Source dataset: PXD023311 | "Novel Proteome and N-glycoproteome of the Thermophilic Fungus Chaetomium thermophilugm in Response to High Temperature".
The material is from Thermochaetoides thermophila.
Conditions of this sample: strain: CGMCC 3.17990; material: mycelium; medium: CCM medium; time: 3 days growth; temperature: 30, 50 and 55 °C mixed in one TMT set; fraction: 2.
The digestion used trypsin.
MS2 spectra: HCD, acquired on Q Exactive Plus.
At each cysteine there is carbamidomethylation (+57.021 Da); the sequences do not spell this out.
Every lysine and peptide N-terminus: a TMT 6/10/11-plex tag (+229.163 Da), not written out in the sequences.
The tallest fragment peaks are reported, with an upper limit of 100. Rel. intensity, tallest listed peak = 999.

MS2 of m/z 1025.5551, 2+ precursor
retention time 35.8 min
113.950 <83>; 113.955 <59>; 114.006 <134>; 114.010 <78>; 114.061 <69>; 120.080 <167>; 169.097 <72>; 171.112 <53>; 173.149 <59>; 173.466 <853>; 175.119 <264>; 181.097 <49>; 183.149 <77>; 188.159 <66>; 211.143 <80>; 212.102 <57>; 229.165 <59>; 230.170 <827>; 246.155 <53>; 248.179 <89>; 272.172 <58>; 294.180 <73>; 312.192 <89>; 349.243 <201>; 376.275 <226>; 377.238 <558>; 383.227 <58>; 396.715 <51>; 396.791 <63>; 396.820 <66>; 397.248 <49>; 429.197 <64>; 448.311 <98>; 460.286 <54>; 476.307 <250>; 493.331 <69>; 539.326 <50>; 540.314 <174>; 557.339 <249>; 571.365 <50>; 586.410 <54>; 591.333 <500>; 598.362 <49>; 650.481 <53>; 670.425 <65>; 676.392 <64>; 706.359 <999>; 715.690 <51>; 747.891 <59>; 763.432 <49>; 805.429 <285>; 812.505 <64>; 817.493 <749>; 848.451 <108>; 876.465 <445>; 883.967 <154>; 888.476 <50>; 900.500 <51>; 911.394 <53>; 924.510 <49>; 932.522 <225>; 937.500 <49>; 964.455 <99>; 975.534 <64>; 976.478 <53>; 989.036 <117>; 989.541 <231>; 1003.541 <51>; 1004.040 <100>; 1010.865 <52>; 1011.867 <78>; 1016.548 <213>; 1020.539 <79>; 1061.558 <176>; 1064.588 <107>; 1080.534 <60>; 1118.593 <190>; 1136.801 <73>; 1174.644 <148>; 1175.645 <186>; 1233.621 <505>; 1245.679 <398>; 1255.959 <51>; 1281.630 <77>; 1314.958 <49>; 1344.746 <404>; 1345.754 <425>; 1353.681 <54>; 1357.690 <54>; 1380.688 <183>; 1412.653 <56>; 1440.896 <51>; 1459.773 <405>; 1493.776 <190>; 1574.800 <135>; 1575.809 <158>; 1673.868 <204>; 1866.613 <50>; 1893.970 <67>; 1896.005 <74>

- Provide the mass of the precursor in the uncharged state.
  Using (m/z − 1.00728) × 2, the mass is 2049.096 Da.

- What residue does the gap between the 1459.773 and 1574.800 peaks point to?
  Observed 115.027, residue mass 115.027, matched to aspartate (D).

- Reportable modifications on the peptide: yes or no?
  Nope.

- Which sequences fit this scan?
  FVDDVALEDFLPTLAR
Estimated probability: 0.99

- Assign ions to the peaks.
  {"120.080": "immonium F", "171.112": "internal VA", "175.119": "y1", "183.149": "internal LP-CO", "211.143": "internal LP", "230.170": "intact tag", "246.155": "y2", "294.180": "internal LPT-H2O", "312.192": "internal LPT", "349.243": "a1", "377.238": "b1", "383.227": "internal PTLA", "429.197": "internal VDDV", "448.311": "a2", "460.286": "y4", "476.307": "b2", "539.326": "y5-H2O", "540.314": "y5-NH3", "557.339": "y5", "591.333": "b3", "670.425": "y6", "706.359": "b4", "805.429": "b5", "817.493": "y7", "876.465": "b6", "932.522": "y8", "989.541": "b7", "1016.548": "p-H2O^2", "1061.558": "y9", "1118.593": "b8", "1174.644": "y10", "1175.645": "y10 iso1", "1233.621": "b9", "1245.679": "y11", "1344.746": "y12", "1345.754": "y12 iso1", "1380.688": "b10", "1459.773": "y13", "1493.776": "b11", "1574.800": "y14", "1575.809": "y14 iso1", "1673.868": "y15"}
Likely co-fragmented peptide: LNEFGFTDQMIQNQITSLSGGWK/3 at m/z 1024.87, with y1 376.275, y4 676.392, y5 763.432, b6 937.500, y8 1064.588, b9 1281.630